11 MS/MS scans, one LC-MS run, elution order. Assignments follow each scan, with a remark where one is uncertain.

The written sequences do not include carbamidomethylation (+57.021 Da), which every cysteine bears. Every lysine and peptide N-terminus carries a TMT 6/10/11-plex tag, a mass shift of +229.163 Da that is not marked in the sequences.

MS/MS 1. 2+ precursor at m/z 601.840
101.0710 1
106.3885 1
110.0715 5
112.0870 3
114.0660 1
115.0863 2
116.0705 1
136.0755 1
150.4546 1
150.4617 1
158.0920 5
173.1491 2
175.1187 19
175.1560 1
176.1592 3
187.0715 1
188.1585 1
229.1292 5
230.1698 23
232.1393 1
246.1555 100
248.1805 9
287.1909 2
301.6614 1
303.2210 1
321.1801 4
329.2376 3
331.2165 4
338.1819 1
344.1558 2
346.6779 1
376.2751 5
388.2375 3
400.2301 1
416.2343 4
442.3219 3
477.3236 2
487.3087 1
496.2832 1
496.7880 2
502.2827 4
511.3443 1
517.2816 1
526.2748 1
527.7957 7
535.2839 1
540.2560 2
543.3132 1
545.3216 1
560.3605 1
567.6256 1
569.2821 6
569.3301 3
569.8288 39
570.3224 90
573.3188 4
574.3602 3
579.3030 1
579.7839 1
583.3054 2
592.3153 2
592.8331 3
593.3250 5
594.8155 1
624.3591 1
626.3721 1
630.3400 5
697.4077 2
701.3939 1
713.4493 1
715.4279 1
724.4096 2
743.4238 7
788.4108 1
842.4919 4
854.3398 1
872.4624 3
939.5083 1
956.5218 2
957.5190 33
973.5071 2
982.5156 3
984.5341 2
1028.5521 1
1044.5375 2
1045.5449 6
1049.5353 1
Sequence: TGNAGLVDAR - 0.99
Order not shown by the fragments: none
Marked peaks:
  175.1187 y1
  246.1555 y2
  701.3939 y7
  872.4624 y9
  331.2165 b1
  388.2375 b2
  502.2827 b3
  573.3188 b4
  630.3400 b5
  743.4238 b6
  842.4919 b7
  957.5190 b8
  1028.5521 b9
  158.0920 y1-NH3
  229.1292 y2-NH3
  344.1558 y3-NH3
  939.5083 b8-H2O
  303.2210 a1
  545.3216 a4
  715.4279 a6
  592.8331 prec-H2O²⁺
  593.3250 prec-NH3²⁺
  187.0715 internal-DA
  112.0870 R-NH3 immonium
  230.1698 intact tag

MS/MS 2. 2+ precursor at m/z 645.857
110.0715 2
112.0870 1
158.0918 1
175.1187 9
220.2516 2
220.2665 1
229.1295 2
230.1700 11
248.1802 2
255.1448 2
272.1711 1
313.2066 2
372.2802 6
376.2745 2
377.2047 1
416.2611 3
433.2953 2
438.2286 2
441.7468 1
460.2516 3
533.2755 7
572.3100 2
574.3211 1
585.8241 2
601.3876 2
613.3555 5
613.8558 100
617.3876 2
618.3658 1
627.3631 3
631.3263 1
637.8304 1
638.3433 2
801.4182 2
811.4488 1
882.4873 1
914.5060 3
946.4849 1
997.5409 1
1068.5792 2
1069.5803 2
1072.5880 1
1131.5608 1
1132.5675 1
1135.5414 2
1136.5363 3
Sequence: M[Oxidation]IAANEAVAR - 0.85 or anything else - 0.15
Order not shown by the fragments: A3-E6, V8-A9
Marked peaks:
  175.1187 y1
  416.2611 y4
  801.4182 y8
  914.5060 y9
  377.2047 b1
  946.4849 b7
  158.0918 y1-NH3
  229.1295 y2-NH3
  811.4488 b6-CH4SO
  882.4873 b7-CH4SO
  613.8558 prec-CH4SO²⁺
  112.0870 R-NH3 immonium
  230.1700 intact tag

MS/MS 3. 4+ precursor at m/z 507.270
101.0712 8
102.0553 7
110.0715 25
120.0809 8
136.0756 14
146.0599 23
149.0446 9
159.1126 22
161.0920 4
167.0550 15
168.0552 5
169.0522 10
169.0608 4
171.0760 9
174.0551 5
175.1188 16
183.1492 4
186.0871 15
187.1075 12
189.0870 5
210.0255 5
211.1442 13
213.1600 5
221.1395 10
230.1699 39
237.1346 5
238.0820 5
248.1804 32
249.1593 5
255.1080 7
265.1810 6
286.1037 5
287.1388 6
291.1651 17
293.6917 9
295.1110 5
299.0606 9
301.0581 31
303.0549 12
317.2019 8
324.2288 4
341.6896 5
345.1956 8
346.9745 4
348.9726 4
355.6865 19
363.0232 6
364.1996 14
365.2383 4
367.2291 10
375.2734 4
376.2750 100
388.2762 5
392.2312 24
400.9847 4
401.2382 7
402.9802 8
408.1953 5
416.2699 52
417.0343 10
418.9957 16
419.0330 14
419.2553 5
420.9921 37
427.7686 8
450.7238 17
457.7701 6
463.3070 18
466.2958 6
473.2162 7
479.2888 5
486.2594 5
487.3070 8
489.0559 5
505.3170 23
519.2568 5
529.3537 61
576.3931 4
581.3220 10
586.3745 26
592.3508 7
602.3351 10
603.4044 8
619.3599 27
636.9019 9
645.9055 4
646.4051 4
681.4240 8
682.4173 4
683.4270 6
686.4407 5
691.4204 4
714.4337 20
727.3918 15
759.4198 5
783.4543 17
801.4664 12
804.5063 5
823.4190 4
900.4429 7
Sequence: SVLGQSVSTDGM[Oxidation]NEK - 0.99
Order not shown by the fragments: V7-D10, G11-M12
Marked peaks:
  376.2750 y1
  505.3170 y2
  619.3599 y3
  823.4190 y5
  317.2019 b1
  416.2699 b2
  529.3537 b3
  586.3745 b4
  714.4337 b5
  801.4664 b6
  487.3070 y2-H2O
  602.3351 y3-NH3
  759.4198 y5-CH4SO
  783.4543 b6-H2O
  388.2762 a2
  686.4407 a5
  101.0712 Q immonium
  102.0553 E immonium
  230.1699 intact tag

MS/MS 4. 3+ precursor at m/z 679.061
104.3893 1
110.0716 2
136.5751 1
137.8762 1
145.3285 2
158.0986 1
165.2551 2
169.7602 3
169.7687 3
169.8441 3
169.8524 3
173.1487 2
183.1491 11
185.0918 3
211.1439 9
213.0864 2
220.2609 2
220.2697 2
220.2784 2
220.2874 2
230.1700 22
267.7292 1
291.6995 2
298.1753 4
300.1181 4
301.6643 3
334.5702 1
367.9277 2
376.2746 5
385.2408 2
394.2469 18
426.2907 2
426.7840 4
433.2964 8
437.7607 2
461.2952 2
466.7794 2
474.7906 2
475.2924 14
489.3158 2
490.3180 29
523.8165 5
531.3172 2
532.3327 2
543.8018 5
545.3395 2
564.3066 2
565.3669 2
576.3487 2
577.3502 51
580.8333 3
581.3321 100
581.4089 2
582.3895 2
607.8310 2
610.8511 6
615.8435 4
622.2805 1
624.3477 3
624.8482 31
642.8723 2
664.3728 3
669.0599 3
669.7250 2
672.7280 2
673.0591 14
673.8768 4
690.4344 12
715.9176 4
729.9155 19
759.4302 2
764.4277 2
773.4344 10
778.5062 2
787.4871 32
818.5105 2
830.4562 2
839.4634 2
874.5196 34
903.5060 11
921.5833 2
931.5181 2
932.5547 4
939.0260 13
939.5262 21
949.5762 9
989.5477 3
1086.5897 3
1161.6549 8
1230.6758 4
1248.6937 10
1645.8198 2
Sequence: PVRPVGNPDSPLSGGK - 0.99
Order not shown by the fragments: P1-V2, P4-V5, G6-N7
Marked peaks:
  376.2746 y1
  433.2964 y2
  490.3180 y3
  577.3502 y4
  690.4344 y5
  787.4871 y6
  394.2469 y6²⁺
  874.5196 y7
  437.7607 y7²⁺
  989.5477 y8
  1086.5897 y9
  543.8018 y9²⁺
  426.2907 b2
  582.3895 b3
  291.6995 b3²⁺
  778.5062 b5
  949.5762 b7
  475.2924 b7²⁺
  523.8165 b8²⁺
  1161.6549 b9
  581.3321 b9²⁺
  1248.6937 b10
  624.8482 b10²⁺
  729.9155 b12²⁺
  773.4344 b13²⁺
  830.4562 b15²⁺
  385.2408 y6-H2O²⁺
  565.3669 b3-NH3
  818.5105 b6-NH3
  932.5547 b7-NH3
  466.7794 b7-NH3²⁺
  1230.6758 b10-H2O
  615.8435 b10-H2O²⁺
  664.3728 b11-H2O²⁺
  764.4277 b13-H2O²⁺
  921.5833 a7
  673.0591 prec-H2O³⁺
  183.1491 internal-PL-CO
  185.0918 internal-SP
  211.1439 internal-PL
  213.0864 internal-PD
  298.1753 internal-SPL
  300.1181 internal-PDS
  230.1700 intact tag

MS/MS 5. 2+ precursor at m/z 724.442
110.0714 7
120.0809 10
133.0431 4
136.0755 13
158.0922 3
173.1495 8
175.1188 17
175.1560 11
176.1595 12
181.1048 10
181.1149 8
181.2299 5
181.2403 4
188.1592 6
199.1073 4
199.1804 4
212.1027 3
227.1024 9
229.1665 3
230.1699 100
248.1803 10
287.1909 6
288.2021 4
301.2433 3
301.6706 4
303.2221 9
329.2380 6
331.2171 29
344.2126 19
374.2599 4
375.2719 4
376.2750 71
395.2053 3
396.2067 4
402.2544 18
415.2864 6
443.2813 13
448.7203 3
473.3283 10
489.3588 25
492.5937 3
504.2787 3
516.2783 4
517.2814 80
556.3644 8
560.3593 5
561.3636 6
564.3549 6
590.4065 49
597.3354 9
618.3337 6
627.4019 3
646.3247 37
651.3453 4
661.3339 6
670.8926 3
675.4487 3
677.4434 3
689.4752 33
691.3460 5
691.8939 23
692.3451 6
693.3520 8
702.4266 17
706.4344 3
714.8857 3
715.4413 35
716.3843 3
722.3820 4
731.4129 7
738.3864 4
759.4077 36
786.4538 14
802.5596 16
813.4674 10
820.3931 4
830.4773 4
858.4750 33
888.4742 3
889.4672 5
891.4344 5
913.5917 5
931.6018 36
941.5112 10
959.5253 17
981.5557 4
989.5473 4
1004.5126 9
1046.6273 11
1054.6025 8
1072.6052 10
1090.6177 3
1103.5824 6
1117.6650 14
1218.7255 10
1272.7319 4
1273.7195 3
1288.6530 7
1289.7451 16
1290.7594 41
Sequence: TADEIVTLK - 0.99
Order not shown by the fragments: none
Marked peaks:
  376.2750 y1
  489.3588 y2
  590.4065 y3
  689.4752 y4
  802.5596 y5
  931.6018 y6
  1046.6273 y7
  1117.6650 y8
  331.2171 b1
  402.2544 b2
  517.2814 b3
  646.3247 b4
  759.4077 b5
  858.4750 b6
  959.5253 b7
  1072.6052 b8
  913.5917 y6-H2O
  941.5112 b7-H2O
  1054.6025 b8-H2O
  303.2221 a1
  374.2599 a2
  731.4129 a5
  830.4773 a6
  715.4413 prec-H2O²⁺
  230.1699 intact tag

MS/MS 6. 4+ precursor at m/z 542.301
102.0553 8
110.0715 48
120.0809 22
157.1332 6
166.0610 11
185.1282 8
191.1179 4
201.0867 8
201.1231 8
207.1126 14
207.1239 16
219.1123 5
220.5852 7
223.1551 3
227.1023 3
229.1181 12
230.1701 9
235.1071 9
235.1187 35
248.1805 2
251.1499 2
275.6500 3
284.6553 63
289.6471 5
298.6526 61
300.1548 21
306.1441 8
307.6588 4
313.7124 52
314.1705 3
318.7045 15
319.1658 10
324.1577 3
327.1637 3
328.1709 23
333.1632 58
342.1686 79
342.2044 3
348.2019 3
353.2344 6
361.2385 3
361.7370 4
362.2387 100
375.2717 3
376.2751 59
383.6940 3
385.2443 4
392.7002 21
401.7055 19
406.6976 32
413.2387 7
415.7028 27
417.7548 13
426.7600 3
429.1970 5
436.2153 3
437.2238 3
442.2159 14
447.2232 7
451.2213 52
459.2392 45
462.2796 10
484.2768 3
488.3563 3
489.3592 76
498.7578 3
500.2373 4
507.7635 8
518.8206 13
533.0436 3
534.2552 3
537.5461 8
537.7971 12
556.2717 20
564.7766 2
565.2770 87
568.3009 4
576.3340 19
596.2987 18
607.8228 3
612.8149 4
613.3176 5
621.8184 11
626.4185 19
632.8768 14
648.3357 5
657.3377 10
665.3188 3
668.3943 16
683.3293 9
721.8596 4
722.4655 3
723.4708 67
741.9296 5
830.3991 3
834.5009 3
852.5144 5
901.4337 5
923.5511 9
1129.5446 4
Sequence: NDHSFALDIAEPHLK as its M+1 isotope - 0.99
Order not shown by the fragments: N1-D2
Marked peaks:
  376.2751 y1
  489.3592 y2
  626.4185 y3
  313.7124 y3²⁺
  723.4708 y4
  362.2387 y4²⁺
  852.5144 y5
  426.7600 y5²⁺
  923.5511 y6
  462.2796 y6²⁺
  518.8206 y7²⁺
  576.3340 y8²⁺
  632.8768 y9²⁺
  668.3943 y10²⁺
  741.9296 y11²⁺
  459.2392 b2
  596.2987 b3
  298.6526 b3²⁺
  683.3293 b4
  342.1686 b4²⁺
  830.3991 b5
  415.7028 b5²⁺
  901.4337 b6
  451.2213 b6²⁺
  507.7635 b7²⁺
  1129.5446 b8
  565.2770 b8²⁺
  621.8184 b9²⁺
  657.3377 b10²⁺
  721.8596 b11²⁺
  834.5009 y5-H2O
  417.7548 y5-H2O²⁺
  442.2159 b2-NH3
  289.6471 b3-H2O²⁺
  665.3188 b4-H2O
  333.1632 b4-H2O²⁺
  406.6976 b5-H2O²⁺
  498.7578 b7-H2O²⁺
  556.2717 b8-H2O²⁺
  612.8149 b9-H2O²⁺
  648.3357 b10-H2O²⁺
  568.3009 a3
  537.5461 prec-H2O⁴⁺
  537.7971 prec-NH3⁴⁺
  157.1332 internal-AL-CO
  185.1282 internal-AL
  191.1179 internal-FA-CO
  201.0867 internal-AE
  201.1231 internal-LD-CO
  207.1126 internal-SF-CO
  207.1239 internal-PH-CO
  219.1123 internal-FA
  223.1551 internal-HL-CO
  227.1023 internal-EP
  229.1181 internal-LD
  235.1071 internal-SF
  235.1187 internal-PH
  251.1499 internal-HL
  300.1548 internal-ALD
  306.1441 internal-SFA
  314.1705 internal-IAE
  342.2044 internal-LDI
  348.2019 internal-PHL
  413.2387 internal-ALDI
  429.1970 internal-DIAE
  447.2232 internal-FALD
  102.0553 E immonium
  110.0715 H immonium
  120.0809 F immonium
  230.1701 intact tag
  613.3176 b9-H2O²⁺ 13C

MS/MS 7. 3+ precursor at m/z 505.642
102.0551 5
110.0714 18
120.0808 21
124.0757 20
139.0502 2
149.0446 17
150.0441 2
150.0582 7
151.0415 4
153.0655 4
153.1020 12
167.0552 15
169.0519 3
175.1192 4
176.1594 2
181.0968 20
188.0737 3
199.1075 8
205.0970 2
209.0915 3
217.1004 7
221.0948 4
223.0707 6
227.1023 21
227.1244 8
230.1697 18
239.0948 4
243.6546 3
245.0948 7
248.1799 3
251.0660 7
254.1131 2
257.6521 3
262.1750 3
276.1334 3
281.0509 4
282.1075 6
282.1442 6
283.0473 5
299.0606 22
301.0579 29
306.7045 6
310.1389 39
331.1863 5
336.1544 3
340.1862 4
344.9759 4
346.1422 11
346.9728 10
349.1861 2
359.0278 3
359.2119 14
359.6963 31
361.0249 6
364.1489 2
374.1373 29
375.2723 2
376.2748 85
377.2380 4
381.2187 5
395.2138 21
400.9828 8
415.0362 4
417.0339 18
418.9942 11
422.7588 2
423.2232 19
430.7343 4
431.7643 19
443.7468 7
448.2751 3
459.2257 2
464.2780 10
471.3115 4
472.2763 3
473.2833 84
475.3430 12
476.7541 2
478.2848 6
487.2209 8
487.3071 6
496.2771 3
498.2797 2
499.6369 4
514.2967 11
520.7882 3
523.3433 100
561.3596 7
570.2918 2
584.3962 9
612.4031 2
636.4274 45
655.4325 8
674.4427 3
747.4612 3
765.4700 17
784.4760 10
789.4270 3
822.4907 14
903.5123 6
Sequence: FALLNDHVK - 0.80 or anything else - 0.20
Marked peaks:
  376.2748 y1
  475.3430 y2
  612.4031 y3
  306.7045 y3²⁺
  377.2380 b1
  448.2751 b2
  561.3596 b3
  674.4427 b4
  903.5123 b6
  520.7882 b7²⁺
  499.6369 prec-H2O³⁺
  110.0714 H immonium
  120.0808 F immonium
  230.1697 intact tag

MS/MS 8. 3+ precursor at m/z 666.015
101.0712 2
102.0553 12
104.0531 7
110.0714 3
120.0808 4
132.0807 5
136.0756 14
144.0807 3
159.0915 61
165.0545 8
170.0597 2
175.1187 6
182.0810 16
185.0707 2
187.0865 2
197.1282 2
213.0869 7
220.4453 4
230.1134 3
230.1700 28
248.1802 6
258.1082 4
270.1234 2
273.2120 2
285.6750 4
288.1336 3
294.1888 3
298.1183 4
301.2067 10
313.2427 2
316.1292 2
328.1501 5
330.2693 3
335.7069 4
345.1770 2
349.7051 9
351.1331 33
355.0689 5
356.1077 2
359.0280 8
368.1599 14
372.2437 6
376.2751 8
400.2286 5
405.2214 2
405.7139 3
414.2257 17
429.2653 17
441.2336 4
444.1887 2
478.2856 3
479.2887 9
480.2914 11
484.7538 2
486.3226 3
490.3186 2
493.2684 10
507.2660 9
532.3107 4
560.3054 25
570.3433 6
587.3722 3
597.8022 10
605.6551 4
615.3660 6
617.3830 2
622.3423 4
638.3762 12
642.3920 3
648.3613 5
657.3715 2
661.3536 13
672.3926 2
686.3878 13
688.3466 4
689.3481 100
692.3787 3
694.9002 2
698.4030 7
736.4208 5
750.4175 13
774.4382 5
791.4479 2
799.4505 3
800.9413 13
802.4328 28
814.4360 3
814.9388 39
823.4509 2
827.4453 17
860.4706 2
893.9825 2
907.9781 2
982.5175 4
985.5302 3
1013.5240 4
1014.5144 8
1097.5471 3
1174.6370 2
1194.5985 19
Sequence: AAGMELPDKQEWY - 0.99
Order not shown by the fragments: none
Marked peaks:
  182.0810 y1
  368.1599 y2
  982.5175 y5
  1097.5471 y6
  1194.5985 y7
  597.8022 y7²⁺
  301.2067 b1
  372.2437 b2
  429.2653 b3
  560.3054 b4
  689.3481 b5
  802.4328 b6
  1014.5144 b8
  686.3878 b9²⁺
  750.4175 b10²⁺
  814.9388 b11²⁺
  907.9781 b12²⁺
  273.2120 a1
  532.3107 a4
  661.3536 a5
  774.4382 a6
  213.0869 internal-PD
  230.1134 internal-QE-CO
  258.1082 internal-QE
  288.1336 internal-EW-CO
  298.1183 internal-EW-H2O
  316.1292 internal-EW
  444.1887 internal-QEW
  486.3226 internal-KQ
  570.3433 internal-PDK
  615.3660 internal-KQE
  698.4030 internal-PDKQ
  827.4453 internal-PDKQE
  1013.5240 internal-PDKQEW
  101.0712 Q immonium
  102.0553 E immonium
  104.0531 M immonium
  136.0756 Y immonium
  159.0915 W immonium
  230.1700 intact tag

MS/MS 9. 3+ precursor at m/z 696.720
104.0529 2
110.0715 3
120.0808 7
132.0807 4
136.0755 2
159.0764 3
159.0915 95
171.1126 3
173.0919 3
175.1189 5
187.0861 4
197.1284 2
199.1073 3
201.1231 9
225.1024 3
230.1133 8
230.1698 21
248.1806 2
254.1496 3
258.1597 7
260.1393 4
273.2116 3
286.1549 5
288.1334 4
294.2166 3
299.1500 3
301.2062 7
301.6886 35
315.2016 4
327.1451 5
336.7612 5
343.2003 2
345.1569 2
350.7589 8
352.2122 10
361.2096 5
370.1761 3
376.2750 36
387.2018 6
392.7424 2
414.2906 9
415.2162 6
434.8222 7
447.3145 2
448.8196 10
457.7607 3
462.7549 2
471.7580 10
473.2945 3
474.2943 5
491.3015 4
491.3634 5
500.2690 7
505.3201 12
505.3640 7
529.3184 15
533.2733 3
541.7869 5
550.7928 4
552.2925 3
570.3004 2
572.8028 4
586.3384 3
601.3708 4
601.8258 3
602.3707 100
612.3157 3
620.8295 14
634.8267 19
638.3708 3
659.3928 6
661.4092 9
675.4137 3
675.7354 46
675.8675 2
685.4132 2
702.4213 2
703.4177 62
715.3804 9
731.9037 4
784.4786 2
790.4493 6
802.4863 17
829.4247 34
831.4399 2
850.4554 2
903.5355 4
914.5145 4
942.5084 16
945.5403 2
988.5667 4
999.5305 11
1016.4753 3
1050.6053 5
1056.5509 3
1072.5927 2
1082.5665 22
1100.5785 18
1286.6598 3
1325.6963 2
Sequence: AIN[Deamidated]GENIGTWVTPEK - 0.99
Order not shown by the fragments: none
Marked peaks:
  376.2750 y1
  505.3201 y2
  602.3707 y3
  301.6886 y3²⁺
  703.4177 y4
  352.2122 y4²⁺
  802.4863 y5
  988.5667 y6
  301.2062 b1
  414.2906 b2
  529.3184 b3
  586.3384 b4
  715.3804 b5
  829.4247 b6
  942.5084 b7
  999.5305 b8
  1100.5785 b9
  1286.6598 b10
  685.4132 y4-H2O
  784.4786 y5-H2O
  392.7424 y5-H2O²⁺
  1072.5927 y7-NH3
  1082.5665 b9-H2O
  273.2116 a1
  914.5145 a7
  159.0764 internal-GT
  171.1126 internal-IG
  199.1073 internal-TP
  201.1231 internal-VT
  258.1597 internal-WV-CO
  260.1393 internal-TW-CO
  286.1549 internal-WV
  288.1334 internal-TW
  327.1451 internal-GTW-H2O
  345.1569 internal-GTW
  387.2018 internal-TWV
  159.0915 W immonium
  230.1698 intact tag

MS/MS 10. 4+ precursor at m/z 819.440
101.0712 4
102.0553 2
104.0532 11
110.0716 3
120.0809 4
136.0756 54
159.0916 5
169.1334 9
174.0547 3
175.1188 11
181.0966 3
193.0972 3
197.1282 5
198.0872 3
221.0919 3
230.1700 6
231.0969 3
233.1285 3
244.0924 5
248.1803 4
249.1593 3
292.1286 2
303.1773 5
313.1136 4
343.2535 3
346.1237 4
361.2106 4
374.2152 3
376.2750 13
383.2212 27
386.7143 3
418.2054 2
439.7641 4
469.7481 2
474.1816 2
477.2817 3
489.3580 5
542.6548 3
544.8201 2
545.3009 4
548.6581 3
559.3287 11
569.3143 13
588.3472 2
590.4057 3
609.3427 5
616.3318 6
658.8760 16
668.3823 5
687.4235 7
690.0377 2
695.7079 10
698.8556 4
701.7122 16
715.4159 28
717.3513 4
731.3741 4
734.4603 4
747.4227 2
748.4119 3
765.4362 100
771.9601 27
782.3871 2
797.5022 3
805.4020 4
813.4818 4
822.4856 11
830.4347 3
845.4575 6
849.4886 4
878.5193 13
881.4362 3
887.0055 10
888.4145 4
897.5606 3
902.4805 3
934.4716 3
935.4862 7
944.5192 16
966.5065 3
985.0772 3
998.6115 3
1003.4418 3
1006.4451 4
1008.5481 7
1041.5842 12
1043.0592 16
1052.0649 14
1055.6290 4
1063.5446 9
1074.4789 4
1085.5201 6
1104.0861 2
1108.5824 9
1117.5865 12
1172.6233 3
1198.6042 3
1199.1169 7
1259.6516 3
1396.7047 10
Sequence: ITN[Deamidated]GDKEVLLTEDQSMYIPVGTVHR - 0.98
Order not shown by the fragments: T2-N3, G4-D5, G21-H24
Marked peaks:
  175.1188 y1
  569.3143 y5
  668.3823 y6
  765.4362 y7
  383.2212 y7²⁺
  878.5193 y8
  439.7641 y8²⁺
  1041.5842 y9
  1172.6233 y10
  1259.6516 y11
  343.2535 b1
  559.3287 b3
  731.3741 b5
  544.8201 b6²⁺
  609.3427 b7²⁺
  658.8760 b8²⁺
  715.4159 b9²⁺
  771.9601 b10²⁺
  822.4856 b11²⁺
  887.0055 b12²⁺
  944.5192 b13²⁺
  1008.5481 b14²⁺
  1052.0649 b15²⁺
  1117.5865 b16²⁺
  1199.1169 b17²⁺
  747.4227 y7-H2O
  748.4119 y7-NH3
  374.2152 y7-H2O²⁺
  813.4818 b11-H2O²⁺
  1043.0592 b15-H2O²⁺
  1108.5824 b16-H2O²⁺
  169.1334 internal-PV-CO
  197.1282 internal-PV
  231.0969 internal-TE
  244.0924 internal-DQ
  346.1237 internal-TED
  474.1816 internal-TEDQ
  101.0712 Q immonium
  102.0553 E immonium
  104.0532 M immonium
  110.0716 H immonium
  136.0756 Y immonium
  230.1700 intact tag

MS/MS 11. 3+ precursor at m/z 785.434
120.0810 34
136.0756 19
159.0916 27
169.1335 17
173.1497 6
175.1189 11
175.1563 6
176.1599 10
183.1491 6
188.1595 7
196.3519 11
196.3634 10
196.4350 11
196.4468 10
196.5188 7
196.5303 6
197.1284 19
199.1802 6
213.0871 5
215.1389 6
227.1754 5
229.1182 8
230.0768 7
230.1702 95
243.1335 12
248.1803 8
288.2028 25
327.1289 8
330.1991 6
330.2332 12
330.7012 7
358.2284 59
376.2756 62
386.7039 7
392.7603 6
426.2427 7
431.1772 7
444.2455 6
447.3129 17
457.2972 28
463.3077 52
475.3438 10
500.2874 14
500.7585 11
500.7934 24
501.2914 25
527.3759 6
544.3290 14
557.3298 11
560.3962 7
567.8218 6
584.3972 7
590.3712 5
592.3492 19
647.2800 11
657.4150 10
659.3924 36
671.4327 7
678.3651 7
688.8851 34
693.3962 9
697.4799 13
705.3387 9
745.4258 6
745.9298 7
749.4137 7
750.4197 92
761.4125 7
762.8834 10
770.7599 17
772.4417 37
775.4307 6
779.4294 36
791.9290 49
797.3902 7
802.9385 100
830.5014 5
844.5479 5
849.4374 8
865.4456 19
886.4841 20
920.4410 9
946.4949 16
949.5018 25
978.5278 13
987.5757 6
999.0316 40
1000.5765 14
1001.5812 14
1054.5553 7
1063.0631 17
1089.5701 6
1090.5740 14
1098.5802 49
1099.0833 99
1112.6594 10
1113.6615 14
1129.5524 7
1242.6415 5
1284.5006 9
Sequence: QVSLDNLLIELDGTESK and a sodium ion in place of a proton (+21.982 Da), position not fixed by the fragments - 0.90
Marked peaks:
  376.2756 y1
  463.3077 y2
  592.3492 y3
  693.3962 y4
  750.4197 y5
  865.4456 y6
  978.5278 y7
  1129.5524 y8
  1242.6415 y9
  678.3651 y10²⁺
  791.9290 y12²⁺
  849.4374 y13²⁺
  949.5018 y15²⁺
  999.0316 y16²⁺
  358.2284 b1
  457.2972 b2
  544.3290 b3
  657.4150 b4
  772.4417 b5
  886.4841 b6
  1112.6594 b8
  330.2332 a1
  779.4294 prec-H2O³⁺
  230.1702 intact tag

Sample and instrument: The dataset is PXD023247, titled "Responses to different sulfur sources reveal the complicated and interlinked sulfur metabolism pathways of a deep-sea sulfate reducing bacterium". Organism of origin: Oceanidesulfovibrio marinus. The sample: run type: fraction series; strain: CS1; material: cells. The proteins had been digested by trypsin. MS instrument: Q Exactive Plus | fragmentation: HCD.